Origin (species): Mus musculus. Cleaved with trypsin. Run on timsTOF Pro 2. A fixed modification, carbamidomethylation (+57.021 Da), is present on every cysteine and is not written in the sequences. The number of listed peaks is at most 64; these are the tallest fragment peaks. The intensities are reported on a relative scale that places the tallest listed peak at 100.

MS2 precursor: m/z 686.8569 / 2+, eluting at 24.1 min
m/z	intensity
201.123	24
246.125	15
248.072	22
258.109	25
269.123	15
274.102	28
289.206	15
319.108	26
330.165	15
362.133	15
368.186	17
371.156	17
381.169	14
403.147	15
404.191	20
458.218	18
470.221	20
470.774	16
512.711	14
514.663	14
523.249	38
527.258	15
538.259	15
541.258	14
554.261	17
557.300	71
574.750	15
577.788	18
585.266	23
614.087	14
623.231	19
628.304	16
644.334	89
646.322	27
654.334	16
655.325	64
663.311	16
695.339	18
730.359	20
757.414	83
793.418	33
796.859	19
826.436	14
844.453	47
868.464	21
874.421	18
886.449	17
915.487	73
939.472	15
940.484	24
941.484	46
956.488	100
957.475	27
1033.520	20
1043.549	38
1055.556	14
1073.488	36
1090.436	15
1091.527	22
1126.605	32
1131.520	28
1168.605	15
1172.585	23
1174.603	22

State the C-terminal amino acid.
Arginine (R)

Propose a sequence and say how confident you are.
1. SLEQASLSPLGDR	very strong

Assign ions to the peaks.
- 201.123: b2+
- 330.165: b3+
- 458.218: b4+
- 557.300: y5+
- 577.788: y11-H2O++
- 644.334: y6+
- 757.414: y7+
- 826.436: y8-H2O+
- 844.453: y8+
- 915.487: y9+
- 1043.549: y10+
- 1172.585: y11+

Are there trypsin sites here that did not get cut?
None were missed.

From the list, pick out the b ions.
b2, b3 and b4.

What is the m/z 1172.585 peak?
The ion y11+ accounts for m/z 1172.585: the last 11 residues (EQASLSPLGDR), charge 1+.